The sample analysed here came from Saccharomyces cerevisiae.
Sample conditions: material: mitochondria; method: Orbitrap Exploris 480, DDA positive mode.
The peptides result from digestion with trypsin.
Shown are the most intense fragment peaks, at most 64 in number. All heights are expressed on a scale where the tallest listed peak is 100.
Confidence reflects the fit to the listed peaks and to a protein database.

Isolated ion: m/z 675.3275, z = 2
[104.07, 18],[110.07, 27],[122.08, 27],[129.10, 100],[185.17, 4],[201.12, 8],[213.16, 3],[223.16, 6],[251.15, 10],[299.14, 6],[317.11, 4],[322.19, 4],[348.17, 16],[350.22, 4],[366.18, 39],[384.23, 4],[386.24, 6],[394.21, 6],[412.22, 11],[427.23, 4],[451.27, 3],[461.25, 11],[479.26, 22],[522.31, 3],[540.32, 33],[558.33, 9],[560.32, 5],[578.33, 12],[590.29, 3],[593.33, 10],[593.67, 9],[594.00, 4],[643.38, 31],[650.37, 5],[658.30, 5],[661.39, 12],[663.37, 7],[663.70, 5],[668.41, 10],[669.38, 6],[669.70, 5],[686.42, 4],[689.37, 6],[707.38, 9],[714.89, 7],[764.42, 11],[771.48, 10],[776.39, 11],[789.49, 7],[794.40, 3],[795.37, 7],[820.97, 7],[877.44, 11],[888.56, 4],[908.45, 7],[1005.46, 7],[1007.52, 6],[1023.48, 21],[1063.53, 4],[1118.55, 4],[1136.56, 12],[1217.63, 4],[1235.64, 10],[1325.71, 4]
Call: TANWTSVENTAR 0.90
Formula: C56H88N18O21 | Precursor mass error: +2.4 ppm | Explained intensity: 7% | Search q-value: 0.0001 | Protein: Signal recognition particle receptor subunit alpha homolog (SRP101, P32916) | Residues: 348-359 | Protein's organism: Saccharomyces cerevisiae | Residues the ladder does not order: T1-N3, N9-R12
Marked peaks: y4 = 461.25, y5 = 590.29, y6 = 689.37, y7 = 776.39, y8 = 877.44, y9 = 1063.53